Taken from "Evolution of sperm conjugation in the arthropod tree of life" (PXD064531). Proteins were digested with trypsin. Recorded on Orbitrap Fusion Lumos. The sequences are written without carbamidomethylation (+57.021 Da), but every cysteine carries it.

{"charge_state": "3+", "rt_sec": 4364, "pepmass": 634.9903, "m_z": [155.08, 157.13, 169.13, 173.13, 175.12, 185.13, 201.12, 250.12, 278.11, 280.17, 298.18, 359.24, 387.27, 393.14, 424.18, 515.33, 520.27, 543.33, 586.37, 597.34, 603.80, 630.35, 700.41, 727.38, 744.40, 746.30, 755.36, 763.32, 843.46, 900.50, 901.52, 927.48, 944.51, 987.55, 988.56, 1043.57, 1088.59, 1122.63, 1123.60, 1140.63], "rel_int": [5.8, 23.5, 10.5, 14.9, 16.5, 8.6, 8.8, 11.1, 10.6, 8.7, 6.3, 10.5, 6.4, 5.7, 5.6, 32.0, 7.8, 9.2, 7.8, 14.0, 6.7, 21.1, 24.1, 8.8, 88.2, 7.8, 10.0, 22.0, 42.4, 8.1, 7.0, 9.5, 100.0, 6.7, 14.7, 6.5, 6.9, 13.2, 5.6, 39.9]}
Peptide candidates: {"AINYDGEPVTVNDQVIR": "99%"}
Mods: none | Formula: C82H131N23O29 | Share of listed intensity explained: 73% | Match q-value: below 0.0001 | Source protein: Uncharacterized protein (g.35927, A0A1B6EI96) | Location: 66-82
Peak annotations: 175.12 = y1+, 387.27 = y3+, 515.33 = y4+, 630.35 = y5+, 744.40 = y6+, 843.46 = y7+, 944.51 = y8+, 1043.57 = y9+, 1140.63 = y10+, 185.13 = b2+, 763.32 = b7+, 727.38 = y6-NH3+, 927.48 = y8-NH3+, 1122.63 = y10-H2O+, 1123.60 = y10-NH3+, 746.30 = b7-NH3+, 157.13 = a2+, 250.12 = int NY-CO, 278.11 = int NY, 280.17 = int PVT-H2O, 298.18 = int PVT, 393.14 = int NYD
Another precursor seems to contribute: ISTAPDQTTSSINNIIAR, 3+, precursor 634.67. Ions: 201.12 = b2+, 359.24 = y3+, 586.37 = y5+, 700.41 = y6+, 987.55 = y9+